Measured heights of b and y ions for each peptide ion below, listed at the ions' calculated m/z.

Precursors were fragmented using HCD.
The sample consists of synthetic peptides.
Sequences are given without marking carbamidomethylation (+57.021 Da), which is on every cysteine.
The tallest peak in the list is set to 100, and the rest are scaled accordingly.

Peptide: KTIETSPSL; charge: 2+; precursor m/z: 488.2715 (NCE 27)
132.102   49.5 y1, 219.134   18.4 y2, 230.150   3.2 b2, 316.187   85.5 y3, 330.682   1.1 b6 2+
343.234   7.0 b3, 379.208   1.8 b7 2+, 403.219   20.1 y4, 422.724   4.2 b8 2+, 472.277   12.8 b4
504.266   2.4 y5, 573.324   17.0 b5, 633.309   1.7 y6, 660.356   100.0 b6, 757.409   6.0 b7
844.441   73.2 b8

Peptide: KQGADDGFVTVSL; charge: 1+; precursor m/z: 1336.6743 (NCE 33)
219.134   4.9 y2, 257.161   12.9 b2, 314.182   5.0 b3, 385.219   14.1 b4, 419.250   1.6 y4
500.246   50.0 b5, 615.273   87.2 b6, 672.295   16.3 b7, 819.363   84.3 b8, 918.432   100.0 b9
1019.479   47.8 b10, 1080.521   2.3 y11, 1118.548   58.2 b11, 1205.580   14.8 b12

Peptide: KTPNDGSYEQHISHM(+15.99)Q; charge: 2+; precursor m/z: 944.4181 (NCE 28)
147.076   3.2 y1, 230.150   7.3 b2, 294.112   9.0 y2, 431.171   9.8 y3, 518.203   30.7 y4
556.273   22.7 b5, 631.287   7.8 y5, 768.346   7.2 y6, 829.847   100.0 y14 2+, 880.371   23.2 y15 2+
896.404   5.3 y7, 1025.447   6.6 y8, 1332.564   11.8 y11

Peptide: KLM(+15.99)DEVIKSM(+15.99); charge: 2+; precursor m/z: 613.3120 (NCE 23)
166.053   23.8 y1, 242.186   15.5 b2, 253.085   100.0 y2, 381.180   59.4 y3, 389.222   11.6 b3
487.273   4.4 b8 2+, 492.722   8.7 y8 2+, 494.264   27.1 y4, 504.249   40.1 b4, 530.789   45.3 b9 2+
549.264   20.8 y9 2+, 593.333   19.2 y5, 633.291   13.0 b5, 722.375   35.0 y6, 732.360   28.2 b6
837.402   19.8 y7, 845.444   61.4 b7, 973.539   56.0 b8, 984.438   24.4 y8, 1060.571   6.8 b9
1097.522   26.8 y9

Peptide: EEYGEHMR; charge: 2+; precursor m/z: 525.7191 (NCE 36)
175.119   29.7 y1, 259.092   21.0 b2, 286.634   2.9 y4 2+, 306.159   29.9 y2, 315.145   22.7 y5 2+
396.677   29.4 y6 2+, 443.218   50.6 y3, 479.177   0.5 b4, 572.261   20.5 y4, 629.282   100.0 y5
792.346   70.6 y6, 876.319   0.4 b7, 921.388   6.4 y7

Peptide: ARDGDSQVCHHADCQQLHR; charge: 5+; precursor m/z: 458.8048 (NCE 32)
156.593   5.7 y2 2+, 175.119   32.1 y1, 200.601   1.1 b4 2+, 213.135   2.9 y3 2+, 228.146   8.1 b2
258.114   4.6 b5 2+, 301.630   9.3 b6 2+, 312.178   45.5 y2, 343.172   8.0 b3, 365.659   0.8 b7 2+
388.849   4.6 y9 3+, 400.194   31.2 b4, 415.194   0.8 b8 2+, 421.208   9.7 y6 2+, 425.262   43.5 y3
434.535   7.4 y10 3+, 478.722   5.7 y7 2+, 487.879   18.1 y11 3+, 514.241   10.4 y8 2+, 515.221   100.0 b5
520.902   17.4 y12 3+, 537.213   2.0 b14 3+, 553.320   26.8 y4, 579.899   3.7 b15 3+, 582.770   27.5 y9 2+
592.599   2.6 y14 3+, 602.253   21.2 b6, 651.299   12.7 y10 2+, 681.379   10.0 y5, 725.300   3.6 b13 2+
730.311   14.9 b7, 731.315   17.3 y11 2+, 780.849   2.2 y12 2+, 841.410   7.7 y6, 956.437   7.3 y7
989.411   0.9 b9, 1027.474   8.3 y8, 1126.469   0.8 b10, 1164.533   3.4 y9

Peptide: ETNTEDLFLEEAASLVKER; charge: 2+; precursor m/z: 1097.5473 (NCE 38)
175.119   32.9 y1, 231.098   16.0 b2, 304.162   10.4 y2, 345.140   9.4 b3, 432.257   29.1 y3
446.188   9.8 b4, 531.325   19.8 y4, 622.846   1.9 y11 2+, 644.409   13.7 y5, 690.258   10.7 b6
731.441   23.1 y6, 802.478   34.1 y7, 803.342   6.4 b7, 873.515   60.5 y8, 950.410   2.8 b8
1002.558   64.8 y9, 1131.600   96.0 y10, 1244.684   100.0 y11, 1391.753   75.0 y12, 1504.837   22.9 y13
1619.864   19.1 y14, 1748.906   6.2 y15

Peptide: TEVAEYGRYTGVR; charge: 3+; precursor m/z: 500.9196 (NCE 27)
175.119   1.4 y1, 231.098   23.4 b2, 330.166   2.6 b3, 331.209   0.3 y3, 401.203   0.4 b4
404.725   1.5 y7 2+, 432.257   0.1 y4, 486.257   8.0 y8 2+, 550.778   10.0 y9 2+, 586.296   47.4 y10 2+
595.320   0.6 y5, 635.831   100.0 y11 2+, 700.352   11.6 y12 2+

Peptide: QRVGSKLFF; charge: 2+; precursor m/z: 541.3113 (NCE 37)
166.086   28.6 y1, 285.167   11.7 b2, 313.155   56.0 y2, 328.696   6.2 b6 2+, 385.238   45.1 b7 2+
441.257   9.0 b4, 458.772   19.4 b8 2+, 528.289   18.6 b5, 656.384   100.0 b6, 769.468   50.7 b7
916.536   2.7 b8

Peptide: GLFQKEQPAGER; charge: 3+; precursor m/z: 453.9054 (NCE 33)
171.113   18.0 b2, 175.119   16.7 y1, 181.095   0.9 y3 2+, 265.140   21.2 y5 2+, 304.162   1.6 y2
318.181   3.2 b3, 361.183   30.1 y3, 416.222   0.5 b7 2+, 432.220   29.8 y4, 446.240   1.3 b4
457.738   25.6 y8 2+, 521.767   3.8 y9 2+, 529.273   100.0 y5, 574.335   0.6 b5, 595.302   17.9 y10 2+
657.331   21.9 y6, 703.377   5.9 b6, 786.374   33.9 y7, 831.436   2.8 b7, 914.469   26.5 y8
1042.528   0.7 y9

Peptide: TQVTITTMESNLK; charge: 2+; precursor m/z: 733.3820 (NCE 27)
147.113   4.9 y1, 230.114   100.0 b2, 329.182   32.3 b3, 430.230   15.3 b4, 461.272   5.3 y4
543.314   4.1 b5, 590.314   4.5 y5, 721.355   11.5 y6, 822.403   19.2 y7, 923.450   77.6 y8
1036.534   33.5 y9, 1137.582   81.7 y10, 1236.650   69.7 y11

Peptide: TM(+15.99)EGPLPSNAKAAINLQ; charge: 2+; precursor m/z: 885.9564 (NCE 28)
147.076   49.3 y1, 249.090   49.5 b2, 260.160   38.9 y2, 374.203   13.3 y3, 378.133   26.0 b3
435.154   28.0 b4, 487.287   5.5 y4, 532.207   4.5 b5, 558.325   1.3 y5, 563.814   3.3 y11 2+
607.298   4.1 b12 2+, 642.816   7.0 b13 2+, 645.291   42.3 b6, 697.394   2.2 y14 2+, 699.358   5.0 b14 2+
756.380   8.5 b15 2+, 761.915   2.7 y15 2+, 812.922   7.2 b16 2+, 828.494   6.6 y8, 829.376   2.2 b8
942.537   5.6 y9, 1014.456   6.1 b10, 1029.569   4.2 y10, 1126.621   100.0 y11, 1213.588   4.1 b12
1239.706   3.2 y12, 1284.625   9.6 b13, 1336.758   13.2 y13, 1393.780   11.0 y14, 1397.709   9.9 b14
1511.752   3.9 b15, 1522.822   7.0 y15